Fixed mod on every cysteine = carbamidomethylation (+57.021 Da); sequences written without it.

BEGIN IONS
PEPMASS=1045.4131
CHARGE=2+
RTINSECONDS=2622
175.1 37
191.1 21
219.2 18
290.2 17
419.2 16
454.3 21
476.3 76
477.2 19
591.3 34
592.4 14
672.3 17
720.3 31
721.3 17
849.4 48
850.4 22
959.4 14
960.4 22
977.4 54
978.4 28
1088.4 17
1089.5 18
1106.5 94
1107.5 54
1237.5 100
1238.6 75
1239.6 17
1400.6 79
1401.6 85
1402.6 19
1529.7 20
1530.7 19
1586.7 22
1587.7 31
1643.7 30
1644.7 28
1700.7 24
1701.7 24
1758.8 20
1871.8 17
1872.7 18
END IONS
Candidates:
  FAGGGGGGEYMEQEEDWDR: almost certain
Modifications: none | Calculated mass: 2088.8119 Da | Precursor error: -0.1 ppm | Intensity explained: 92% | Residues the ladder does not order: F1-A2
Fragment ions: [(1237.5, "y9"), (1106.5, "y8"), (1401.6, "y10 iso1"), (1400.6, "y10"), (476.3, "y3"), (1238.6, "y9 iso1"), (1107.5, "y8 iso1"), (977.4, "y7"), (849.4, "y6"), (175.1, "y1"), (591.3, "y4"), (720.3, "y5"), (1643.7, "y13"), (978.4, "y7 iso1"), (1644.7, "y13 iso1"), (1701.7, "y14 iso1"), (1700.7, "y14"), (1586.7, "y12"), (960.4, "y7-NH3"), (850.4, "y6 iso1"), (191.1, "a2"), (1529.7, "y11"), (1530.7, "y11 iso1"), (477.2, "y3 iso1"), (219.2, "b2"), (1089.5, "y8-NH3"), (1872.7, "y17 iso1"), (290.2, "y2"), (672.3, "b9-H2O"), (721.3, "y5 iso1"), (1088.4, "y8-H2O"), (1871.8, "y17"), (419.2, "a6"), (592.4, "y4 iso1"), (959.4, "y7-H2O")]

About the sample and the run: Derived from Homo sapiens. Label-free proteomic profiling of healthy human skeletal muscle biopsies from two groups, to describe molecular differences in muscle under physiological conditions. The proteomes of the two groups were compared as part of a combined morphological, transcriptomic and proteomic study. Enzymatic digestion was performed using trypsin. Instrument: Orbitrap Fusion Lumos; fragmentation: HCD. The fragment scans are low resolution (about ±0.5 m/z).